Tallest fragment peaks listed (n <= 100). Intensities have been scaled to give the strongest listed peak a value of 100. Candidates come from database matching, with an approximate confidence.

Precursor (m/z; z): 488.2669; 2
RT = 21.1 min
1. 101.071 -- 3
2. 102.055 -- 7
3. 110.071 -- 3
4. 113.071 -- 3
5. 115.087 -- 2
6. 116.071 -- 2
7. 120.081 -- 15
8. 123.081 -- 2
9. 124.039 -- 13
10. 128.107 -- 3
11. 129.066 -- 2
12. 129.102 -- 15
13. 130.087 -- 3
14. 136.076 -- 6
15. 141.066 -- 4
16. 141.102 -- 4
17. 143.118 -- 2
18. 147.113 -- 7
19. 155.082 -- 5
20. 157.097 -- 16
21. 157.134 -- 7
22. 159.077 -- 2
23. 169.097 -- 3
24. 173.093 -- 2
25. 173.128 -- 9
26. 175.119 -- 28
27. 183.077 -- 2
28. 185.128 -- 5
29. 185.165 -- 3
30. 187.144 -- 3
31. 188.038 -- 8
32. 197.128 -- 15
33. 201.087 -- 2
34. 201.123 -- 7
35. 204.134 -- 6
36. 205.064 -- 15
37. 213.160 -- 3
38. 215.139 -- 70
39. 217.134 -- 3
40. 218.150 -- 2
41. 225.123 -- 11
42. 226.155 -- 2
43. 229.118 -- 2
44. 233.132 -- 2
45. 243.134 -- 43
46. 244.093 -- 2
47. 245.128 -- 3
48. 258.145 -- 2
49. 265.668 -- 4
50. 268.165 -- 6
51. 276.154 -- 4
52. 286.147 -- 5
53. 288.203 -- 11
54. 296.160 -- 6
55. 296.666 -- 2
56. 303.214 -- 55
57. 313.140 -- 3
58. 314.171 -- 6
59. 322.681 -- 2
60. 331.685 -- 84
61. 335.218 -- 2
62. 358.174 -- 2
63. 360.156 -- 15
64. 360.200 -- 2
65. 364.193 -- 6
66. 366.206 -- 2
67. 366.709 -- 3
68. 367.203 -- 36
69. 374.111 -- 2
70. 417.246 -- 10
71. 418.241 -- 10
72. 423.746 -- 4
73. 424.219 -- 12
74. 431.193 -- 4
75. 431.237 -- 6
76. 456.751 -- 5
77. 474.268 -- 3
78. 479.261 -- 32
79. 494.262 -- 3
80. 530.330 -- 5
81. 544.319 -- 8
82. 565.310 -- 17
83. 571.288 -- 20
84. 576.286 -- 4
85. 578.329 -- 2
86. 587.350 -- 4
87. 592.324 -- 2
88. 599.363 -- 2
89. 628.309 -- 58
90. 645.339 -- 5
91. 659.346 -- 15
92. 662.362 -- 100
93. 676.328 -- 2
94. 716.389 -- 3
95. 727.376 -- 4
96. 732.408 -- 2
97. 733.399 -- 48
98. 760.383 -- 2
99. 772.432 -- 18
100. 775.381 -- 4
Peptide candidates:
#1 ELAPFDKR (0.99)
Mods: none
Error: +0.7 ppm
Matched intensity: 59%
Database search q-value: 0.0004
Precursor neutral mass: 974.519 Da
Order not shown by the fragments: none
Marked peaks: a1 (102.055) | immonium F (120.081) | AP-CO internal (141.102) | LA-CO internal (157.134) | AP internal (169.097) | y1 (175.119) | LA internal (185.128) | a2 (215.139) | PF-CO internal (217.134) | b2-H2O (225.123) | b2 (243.134) | PF internal (245.128) | b3-H2O (296.160) | y2 (303.214) | b3 (314.171) | y5-H2O++ (322.681) | y5++ (331.685) | PFD internal (360.156) | y6++ (367.203) | y3 (418.241) | y7++ (423.746) | APFD internal (431.193) | p-H2O++ (479.261) | y4 (565.310) | y5-NH3 (645.339) | y5 (662.362) | y6 (733.399)

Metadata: Cleaved with trypsin. Peptides were fragmented with HCD and the spectra were recorded on Orbitrap Exploris 480.